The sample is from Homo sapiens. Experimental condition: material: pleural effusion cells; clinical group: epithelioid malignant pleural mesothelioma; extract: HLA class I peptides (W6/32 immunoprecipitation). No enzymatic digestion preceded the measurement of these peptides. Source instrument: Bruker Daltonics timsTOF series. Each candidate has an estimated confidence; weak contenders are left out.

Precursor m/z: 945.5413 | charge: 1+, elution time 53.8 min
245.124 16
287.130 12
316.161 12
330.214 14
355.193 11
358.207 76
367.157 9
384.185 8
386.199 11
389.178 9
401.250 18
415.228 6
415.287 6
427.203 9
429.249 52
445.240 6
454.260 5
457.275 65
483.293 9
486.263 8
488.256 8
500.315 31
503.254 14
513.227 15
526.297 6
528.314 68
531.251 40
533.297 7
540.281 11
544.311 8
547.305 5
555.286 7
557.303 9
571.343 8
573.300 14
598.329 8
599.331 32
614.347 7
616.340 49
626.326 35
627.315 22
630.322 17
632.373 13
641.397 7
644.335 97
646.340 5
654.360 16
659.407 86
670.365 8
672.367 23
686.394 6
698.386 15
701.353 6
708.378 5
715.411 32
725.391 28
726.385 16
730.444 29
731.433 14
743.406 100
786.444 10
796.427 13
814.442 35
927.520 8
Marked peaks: 415.287 (y4), 659.407 (y6 +PF), 730.444 (y7 +A), 287.130 (b3 +SQA), 384.185 (b4 +P), 531.251 (b5 +F), 644.335 (b6 +I), 743.406 (b7 +V), 814.442 (b8 +A), 367.157 (b4-NH3), 626.326 (b6-H2O), 627.315 (b6-NH3), 725.391 (b7-H2O), 726.385 (b7-NH3), 796.427 (b8-H2O), 503.254 (a5), 616.340 (a6), 715.411 (a7), 786.444 (a8), 927.520 (precursor-H2O), 245.124 (internal-PF), 316.161 (internal-APF), 358.207 (internal-PFI), 429.249 (internal-APFI), 457.275 (internal-PFIV), 528.314 (internal-PFIVA)
Ranked matches:
- SQAPFIVAL | 99%
Modified residues: none
Calculated mass: 944.5331 Da
Explained intensity: 69%
Cleavages seen: 7 of 8
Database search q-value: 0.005
Source protein: P3 protein (SLC10A3, P09131)
Organism: Homo sapiens
Measured neutral mass: 944.534 Da